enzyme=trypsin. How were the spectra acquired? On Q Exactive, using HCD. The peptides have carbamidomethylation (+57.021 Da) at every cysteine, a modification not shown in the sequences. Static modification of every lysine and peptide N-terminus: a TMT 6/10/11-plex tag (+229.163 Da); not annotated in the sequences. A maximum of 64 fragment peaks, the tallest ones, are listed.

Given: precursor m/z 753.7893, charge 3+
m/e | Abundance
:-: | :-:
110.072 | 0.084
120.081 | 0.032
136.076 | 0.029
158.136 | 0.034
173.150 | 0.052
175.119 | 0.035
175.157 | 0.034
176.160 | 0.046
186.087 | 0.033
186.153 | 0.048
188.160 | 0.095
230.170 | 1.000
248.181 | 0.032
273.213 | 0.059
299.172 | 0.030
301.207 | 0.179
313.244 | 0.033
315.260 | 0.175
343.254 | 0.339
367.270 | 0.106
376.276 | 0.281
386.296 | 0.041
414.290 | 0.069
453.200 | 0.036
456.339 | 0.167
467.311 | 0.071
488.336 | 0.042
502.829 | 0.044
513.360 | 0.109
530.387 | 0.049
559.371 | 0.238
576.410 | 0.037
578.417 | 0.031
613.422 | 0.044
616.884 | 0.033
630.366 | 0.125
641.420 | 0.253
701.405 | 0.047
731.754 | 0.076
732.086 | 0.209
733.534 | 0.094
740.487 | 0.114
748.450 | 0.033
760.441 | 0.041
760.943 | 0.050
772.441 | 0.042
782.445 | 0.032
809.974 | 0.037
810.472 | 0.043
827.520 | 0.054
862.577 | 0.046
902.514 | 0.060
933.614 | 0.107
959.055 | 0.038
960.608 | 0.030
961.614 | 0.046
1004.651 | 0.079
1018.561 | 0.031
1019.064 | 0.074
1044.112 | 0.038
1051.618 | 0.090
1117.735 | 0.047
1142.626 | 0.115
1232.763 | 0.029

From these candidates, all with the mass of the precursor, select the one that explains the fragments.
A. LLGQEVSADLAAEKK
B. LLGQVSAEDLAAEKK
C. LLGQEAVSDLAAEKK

Answer: B

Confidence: 0.99
Peak assignments: int GQ = 186.087; tag ion = 230.170; int LGQ = 299.172; a1+ = 315.260; b1+ = 343.254; y2++ = 367.270; y1+ = 376.276; b2+ = 456.339; y4++ = 467.311; y5++ = 502.829; b3+ = 513.360; y6++ = 559.371; a4+ = 613.422; y7++ = 616.884; b4+ = 641.420; y2+ = 733.534; b5+ = 740.487; y10++ = 760.441; y10++ isotope = 760.943; y11++ = 809.974; y11++ isotope = 810.472; b6+ = 827.520; y3+ = 862.577; y13++ = 902.514; y4+ = 933.614; y14++ = 959.055; y5+ = 1004.651; y6+ = 1117.735; b9+ = 1142.626; y7+ = 1232.763